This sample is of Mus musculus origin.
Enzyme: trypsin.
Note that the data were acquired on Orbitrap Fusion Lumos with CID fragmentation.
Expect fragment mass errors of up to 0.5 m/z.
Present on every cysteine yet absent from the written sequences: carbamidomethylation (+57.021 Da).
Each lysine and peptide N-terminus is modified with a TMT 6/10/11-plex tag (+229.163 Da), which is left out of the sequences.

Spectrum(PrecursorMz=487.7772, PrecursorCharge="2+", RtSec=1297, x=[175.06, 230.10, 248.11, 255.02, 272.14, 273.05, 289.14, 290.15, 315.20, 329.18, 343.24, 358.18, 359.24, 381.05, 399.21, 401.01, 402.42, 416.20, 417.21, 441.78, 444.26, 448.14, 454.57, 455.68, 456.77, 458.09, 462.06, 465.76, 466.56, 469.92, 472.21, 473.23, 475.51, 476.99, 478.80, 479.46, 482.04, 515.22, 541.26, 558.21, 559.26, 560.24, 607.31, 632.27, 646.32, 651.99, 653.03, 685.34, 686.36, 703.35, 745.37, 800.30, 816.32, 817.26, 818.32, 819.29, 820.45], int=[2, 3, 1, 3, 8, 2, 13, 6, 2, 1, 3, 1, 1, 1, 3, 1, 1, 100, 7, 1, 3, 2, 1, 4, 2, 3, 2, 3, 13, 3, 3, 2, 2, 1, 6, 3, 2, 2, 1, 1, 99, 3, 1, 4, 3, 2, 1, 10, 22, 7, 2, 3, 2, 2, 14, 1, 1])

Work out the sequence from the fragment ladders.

Precursor m/z 487.7772 at 2+ works out to 973.540 Da neutral mass.

y series, C-terminal residue first, counted from water plus a proton (19.018):
y1 175.06: +156.04 = R
y2 272.14: +97.08 = P
y4 416.20: +144.06 = a gap consistent with G + S
y6 632.27: +216.07 = a gap consistent with D + T, or E + S
From the final y ion to the full peptide (MH+): 342.28 = L/I with the terminal +229.16

b series, reading in from the N-terminus, initial value a proton (1.007):
b1 343.24: +342.23 = L/I with the terminal +229.16
b2 444.26: +101.02 = T
b3 559.26: +115.00 = D
b4 646.32: +87.06 = S
b5 703.35: +57.03 = G
b6 800.30: +96.95 = P
Last b ion to whole peptide (MH+, less water): 156.24 = R

The spectrum is assigned to ITDSGPR, calculated mass 973.540 Da. Note that the steps do not separate L from I.

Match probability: 99%
Assignments: {"175.06": "y(1)", "272.14": "y(2)", "343.24": "b(1)", "399.21": "y(4)-NH3", "416.20": "y(4)", "417.21": "y(4) isotope", "444.26": "b(2)", "478.80": "p-H2O++", "559.26": "b(3)", "560.24": "b(3) isotope", "632.27": "y(6)", "646.32": "b(4)", "685.34": "b(5)-H2O", "686.36": "b(5)-NH3", "703.35": "b(5)", "800.30": "b(6)"}